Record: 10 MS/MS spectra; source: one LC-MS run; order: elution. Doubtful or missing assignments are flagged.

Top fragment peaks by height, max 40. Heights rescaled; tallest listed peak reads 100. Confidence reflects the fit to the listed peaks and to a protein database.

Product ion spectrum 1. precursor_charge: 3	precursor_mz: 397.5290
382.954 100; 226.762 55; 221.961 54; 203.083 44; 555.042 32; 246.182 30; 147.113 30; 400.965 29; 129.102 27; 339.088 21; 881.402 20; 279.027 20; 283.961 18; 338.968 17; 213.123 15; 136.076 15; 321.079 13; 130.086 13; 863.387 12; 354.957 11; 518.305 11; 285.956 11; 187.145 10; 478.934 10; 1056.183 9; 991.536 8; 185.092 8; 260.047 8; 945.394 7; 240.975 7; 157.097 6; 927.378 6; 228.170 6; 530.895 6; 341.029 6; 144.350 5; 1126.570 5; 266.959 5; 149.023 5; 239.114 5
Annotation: 147.113 is y1; 246.182 is y2; 239.114 is b2; 945.394 is b8; 129.102 is y1-H2O; 130.086 is y1-NH3; 228.170 is y2-H2O; 881.402 is b8-CH4SO; 927.378 is b8-H2O
Likeliest peptide: HTLGM(+15.99)HHDVK - about even, 60%
Precursor neutral mass: 1189.565 Da

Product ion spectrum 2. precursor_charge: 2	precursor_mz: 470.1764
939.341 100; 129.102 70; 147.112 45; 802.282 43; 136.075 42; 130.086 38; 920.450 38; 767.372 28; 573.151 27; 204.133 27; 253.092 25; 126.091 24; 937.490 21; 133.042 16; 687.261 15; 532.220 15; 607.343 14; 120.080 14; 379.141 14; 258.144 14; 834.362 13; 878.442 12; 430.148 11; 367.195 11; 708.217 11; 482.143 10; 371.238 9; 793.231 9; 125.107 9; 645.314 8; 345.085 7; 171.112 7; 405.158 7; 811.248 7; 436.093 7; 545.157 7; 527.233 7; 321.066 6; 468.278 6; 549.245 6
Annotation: 147.112 is y1; 204.133 is y2; 367.195 is y3; 687.261 is y5; 802.282 is y6; 253.092 is b2; 573.151 is b4; 793.231 is b6; 129.102 is y1-H2O; 130.086 is y1-NH3; 545.157 is a4; 939.341 is p; 436.093 is internal DC(+57.02)C(+57.02); 133.042 is immonium C(cam); 136.075 is immonium Y
Likeliest peptide: HDC(+57.02)C(+57.02)YGK - almost certain, 99%
Elemental formula: C37H54N12O13S2
Precursor neutral mass: 938.338 Da

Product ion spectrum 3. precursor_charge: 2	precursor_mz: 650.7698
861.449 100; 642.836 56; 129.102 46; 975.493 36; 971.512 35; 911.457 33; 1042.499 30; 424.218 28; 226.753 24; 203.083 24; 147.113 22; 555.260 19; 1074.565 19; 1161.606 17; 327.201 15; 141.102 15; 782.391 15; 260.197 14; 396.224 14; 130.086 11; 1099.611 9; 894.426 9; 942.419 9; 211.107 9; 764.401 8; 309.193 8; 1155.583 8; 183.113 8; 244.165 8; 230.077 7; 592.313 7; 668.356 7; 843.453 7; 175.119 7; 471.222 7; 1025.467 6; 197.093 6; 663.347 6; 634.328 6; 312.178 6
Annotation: 175.119 is y1; 312.178 is y2; 555.260 is y4; 782.391 is y6; 942.419 is y7; 230.077 is b3
Likeliest peptide: GGDEC(+57.02)NINEHR - highly likely, 90%
Elemental formula: C49H77N19O21S
Precursor neutral mass: 1299.525 Da

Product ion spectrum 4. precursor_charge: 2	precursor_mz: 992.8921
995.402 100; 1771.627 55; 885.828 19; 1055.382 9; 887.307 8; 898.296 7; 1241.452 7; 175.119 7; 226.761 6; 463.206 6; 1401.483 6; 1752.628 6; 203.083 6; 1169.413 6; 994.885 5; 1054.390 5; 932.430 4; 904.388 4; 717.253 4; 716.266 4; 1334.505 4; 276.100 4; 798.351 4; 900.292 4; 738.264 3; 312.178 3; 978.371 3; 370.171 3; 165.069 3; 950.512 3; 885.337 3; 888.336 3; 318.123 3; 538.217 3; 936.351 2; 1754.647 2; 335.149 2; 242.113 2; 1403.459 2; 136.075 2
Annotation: 175.119 is y1; 335.149 is y2; 463.206 is y3; 738.264 is y5; 898.296 is y6; 1054.390 is y8; 1169.413 is y9; 885.337 is y15²⁺; 318.123 is y2-NH3; 1752.628 is y15-NH3; 798.351 is b8-NH3
Likeliest peptide: LTPGSQC(+57.02)ADGVC(+57.02)C(+57.02)DQC(+57.02)R picked at isotope +1 - almost certain, 98%
Elemental formula: C74H122N26O30S4
Precursor neutral mass: 1983.770 Da (M+1 peak)

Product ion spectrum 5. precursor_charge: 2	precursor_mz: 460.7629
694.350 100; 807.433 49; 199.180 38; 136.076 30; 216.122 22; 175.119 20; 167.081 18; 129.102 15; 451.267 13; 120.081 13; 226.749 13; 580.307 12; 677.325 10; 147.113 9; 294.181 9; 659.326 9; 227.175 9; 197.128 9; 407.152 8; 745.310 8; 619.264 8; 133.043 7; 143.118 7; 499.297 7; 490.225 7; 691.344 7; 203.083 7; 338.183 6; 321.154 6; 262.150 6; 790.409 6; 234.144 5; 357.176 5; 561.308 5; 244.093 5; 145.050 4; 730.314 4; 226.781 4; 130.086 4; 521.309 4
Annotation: 175.119 is y1; 338.183 is y2; 451.267 is y3; 580.307 is y4; 694.350 is y5; 807.433 is y6; 227.175 is b2; 321.154 is y2-NH3; 677.325 is y5-NH3; 790.409 is y6-NH3; 199.180 is a2; 244.093 is internal NE; 357.176 is internal LNE; 136.076 is immonium Y
Likeliest peptide: ILNEIYR - almost certain, 99%
Elemental formula: C42H69N11O12
Precursor neutral mass: 919.511 Da

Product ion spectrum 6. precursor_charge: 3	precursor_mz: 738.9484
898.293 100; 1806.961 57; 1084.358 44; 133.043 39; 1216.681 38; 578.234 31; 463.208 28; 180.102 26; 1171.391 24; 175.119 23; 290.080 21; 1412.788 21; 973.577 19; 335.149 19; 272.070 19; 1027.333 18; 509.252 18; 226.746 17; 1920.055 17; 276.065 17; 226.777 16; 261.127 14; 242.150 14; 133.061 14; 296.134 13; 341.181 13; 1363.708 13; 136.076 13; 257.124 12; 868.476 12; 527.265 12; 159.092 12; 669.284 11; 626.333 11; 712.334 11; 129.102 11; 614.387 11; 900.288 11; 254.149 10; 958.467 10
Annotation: 175.119 is y1; 335.149 is y2; 463.208 is y3; 578.234 is y4; 898.293 is y6; 1027.333 is y7; 1084.358 is y8; 1171.391 is y9; 133.043 is immonium C(cam); 159.092 is immonium W
Likeliest peptide: LHSWVEC(+57.02)ESGEC(+57.02)C(+57.02)DQC(+57.02)R picked at isotope +3 - almost certain, 99%
Elemental formula: C86H130N28O33S4
Precursor neutral mass: 2213.823 Da (M+3 peak)

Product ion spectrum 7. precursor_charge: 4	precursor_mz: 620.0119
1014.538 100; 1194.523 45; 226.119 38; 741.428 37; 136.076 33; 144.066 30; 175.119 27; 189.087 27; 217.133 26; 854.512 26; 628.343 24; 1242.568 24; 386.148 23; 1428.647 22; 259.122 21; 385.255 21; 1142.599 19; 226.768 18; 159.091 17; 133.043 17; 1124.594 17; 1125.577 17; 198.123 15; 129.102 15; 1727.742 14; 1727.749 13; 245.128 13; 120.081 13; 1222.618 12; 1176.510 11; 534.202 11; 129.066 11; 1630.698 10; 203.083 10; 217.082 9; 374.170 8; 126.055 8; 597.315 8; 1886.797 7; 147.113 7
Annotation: 147.113 is y1; 1242.568 is y9; 1428.647 is y10; 1630.698 is y12; 1727.749 is y13; 217.082 is b2; 129.102 is y1-H2O; 189.087 is a2; 374.170 is internal PFE; 534.202 is internal PFEC(+57.02); 120.081 is immonium F; 133.043 is immonium C(cam); 136.076 is immonium Y; 159.091 is immonium W
Likeliest peptide: DTPFEC(+57.02)PSDWSTHRQYC(+57.02)YK - highly likely, 90%
Elemental formula: C108H149N29O35S2
Precursor neutral mass: 2476.018 Da

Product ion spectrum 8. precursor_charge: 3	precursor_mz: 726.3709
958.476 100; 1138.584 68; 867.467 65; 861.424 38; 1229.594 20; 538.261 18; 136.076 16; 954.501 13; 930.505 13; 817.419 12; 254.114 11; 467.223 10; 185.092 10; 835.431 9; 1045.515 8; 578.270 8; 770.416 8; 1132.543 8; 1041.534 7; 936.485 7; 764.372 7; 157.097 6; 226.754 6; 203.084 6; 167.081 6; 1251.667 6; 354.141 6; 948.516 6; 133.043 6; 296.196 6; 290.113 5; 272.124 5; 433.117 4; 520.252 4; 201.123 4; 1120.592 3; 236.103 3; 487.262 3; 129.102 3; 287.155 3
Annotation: 578.270 is y5; 764.372 is y7; 861.424 is y8; 958.476 is y9; 1045.515 is y10; 1132.543 is y11; 1229.594 is y12; 354.141 is b3; 467.223 is b4; 538.261 is b5; 835.431 is b8; 948.516 is b9; 520.252 is b5-H2O; 817.419 is b8-H2O; 930.505 is b9-H2O; 129.102 is internal VG-CO; 157.097 is internal VG; 167.081 is internal PS-H2O; 185.092 is internal PS; 201.123 is internal LS; 254.114 is internal PSS-H2O; 272.124 is internal PSS; 133.043 is immonium C(cam)
Likeliest peptide: SEHIAPLSLPSSPPSVGSVC(+57.02)R - almost certain, 99%
Elemental formula: C93H153N27O31S
Precursor neutral mass: 2176.091 Da

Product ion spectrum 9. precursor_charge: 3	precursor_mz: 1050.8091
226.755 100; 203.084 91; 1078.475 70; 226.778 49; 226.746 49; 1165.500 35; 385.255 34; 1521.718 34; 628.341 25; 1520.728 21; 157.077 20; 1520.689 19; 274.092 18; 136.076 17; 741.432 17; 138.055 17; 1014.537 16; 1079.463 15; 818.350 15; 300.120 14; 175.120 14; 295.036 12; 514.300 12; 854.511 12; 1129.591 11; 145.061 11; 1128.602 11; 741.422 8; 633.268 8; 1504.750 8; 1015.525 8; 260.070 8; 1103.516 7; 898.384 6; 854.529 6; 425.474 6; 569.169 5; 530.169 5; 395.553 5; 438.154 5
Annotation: 175.120 is y1; 385.255 is y3; 514.300 is y4; 628.341 is y5; 741.422 is y6; 854.511 is y7; 1014.537 is y8; 1128.602 is y9; 1520.728 is y12; 136.076 is immonium Y; 1521.718 is y12 13C
Likeliest peptide: FSDC(+57.02)SLNQYSSDLIN(+0.98)NYNC(+57.02)LLNEPLR - about even, 45% or FSDC(+57.02)SLNQYSSDLINN(+0.98)YNC(+57.02)LLNEPLR - about even, 40%
Precursor neutral mass: 3149.405 Da

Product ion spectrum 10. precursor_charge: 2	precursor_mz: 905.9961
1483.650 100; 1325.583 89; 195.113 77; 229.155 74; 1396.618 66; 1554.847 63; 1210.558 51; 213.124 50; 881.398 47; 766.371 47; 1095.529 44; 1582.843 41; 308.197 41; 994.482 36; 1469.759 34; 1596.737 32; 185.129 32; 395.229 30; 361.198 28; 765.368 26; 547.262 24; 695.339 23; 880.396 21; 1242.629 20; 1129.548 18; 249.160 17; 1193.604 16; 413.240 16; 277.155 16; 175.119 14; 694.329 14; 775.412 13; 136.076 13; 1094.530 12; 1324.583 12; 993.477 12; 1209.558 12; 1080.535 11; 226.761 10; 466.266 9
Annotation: 229.155 is y2; 277.155 is b2; 775.412 is b6; 1129.548 is b9; 1242.629 is b10; 1469.759 is b12; 1582.843 is b13; 249.160 is a2; 1554.847 is a13; 136.076 is immonium Y
Likeliest peptide: YLIDNRPPC(+57.02)ILNIPL - highly likely, 90%
Elemental formula: C83H135N21O22S
Precursor neutral mass: 1809.978 Da

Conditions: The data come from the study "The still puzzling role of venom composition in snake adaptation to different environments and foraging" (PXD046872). Venoms from five sympatric pit viper species (Bothrocophias hyoprora, Bothrops taeniatus, Bothrops bilineatus smaragdinus, Bothrops brazili, Bothrops atrox) collected in the wild in the Amazon rainforest were compared. The aim was to see whether venom composition relates to arboreal versus terrestrial habitat or to species dispersal. Venom gland transcriptomes served as the database for shotgun proteomics of venoms pooled per species, each injected three times. Experimental condition: material: venom (pooled per species); extract: in-solution tryptic digest (FASP); setting: wild-caught, Amazon rainforest. Protease used: trypsin. Tandem mass spectra were obtained on Orbitrap Exploris 480.